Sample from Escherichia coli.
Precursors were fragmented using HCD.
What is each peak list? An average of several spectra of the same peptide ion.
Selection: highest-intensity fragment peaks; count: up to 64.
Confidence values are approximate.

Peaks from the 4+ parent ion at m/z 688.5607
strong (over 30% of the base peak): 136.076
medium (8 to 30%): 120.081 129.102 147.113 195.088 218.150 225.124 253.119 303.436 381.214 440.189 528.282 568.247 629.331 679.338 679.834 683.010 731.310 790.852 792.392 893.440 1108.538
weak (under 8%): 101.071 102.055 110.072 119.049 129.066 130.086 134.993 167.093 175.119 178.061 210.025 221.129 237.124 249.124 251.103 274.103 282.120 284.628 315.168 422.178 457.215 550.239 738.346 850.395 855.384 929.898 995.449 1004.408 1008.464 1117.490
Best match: GHSSAQYSGEIKGYDYDTYTFYAK
Estimated confidence: very high, 99%
Chemical formula: C125H171N29O42
Calculated monoisotopic mass: 2750.2136 Da
Matched intensity: 73%
From protein: Inhibitor of g-type lysozyme (pliG, P76002)
Peak labels: Q immonium = 101.071; E immonium = 102.055; H immonium = 110.072; F immonium = 120.081; y1-18 = 129.102; y1-17 = 130.086; Y immonium = 136.076; y1 = 147.113; a2 = 167.093; b2 = 195.088; y2 = 218.150; internal TF-28 = 221.129; internal TF = 249.124; internal YS = 251.103; internal SGE = 274.103; b3 = 282.120; b6^2+ = 284.628; y5^2+ = 315.168; y3 = 381.214; b5-18 = 422.178; b5 = 440.189; y4 = 528.282; b6-18 = 550.239; b6 = 568.247; y5 = 629.331; b7 = 731.310; b15^2+ = 790.852; y6 = 792.392; y7 = 893.440; b17^2+ = 929.898; b10 = 1004.408; y8 = 1008.464; b11 = 1117.490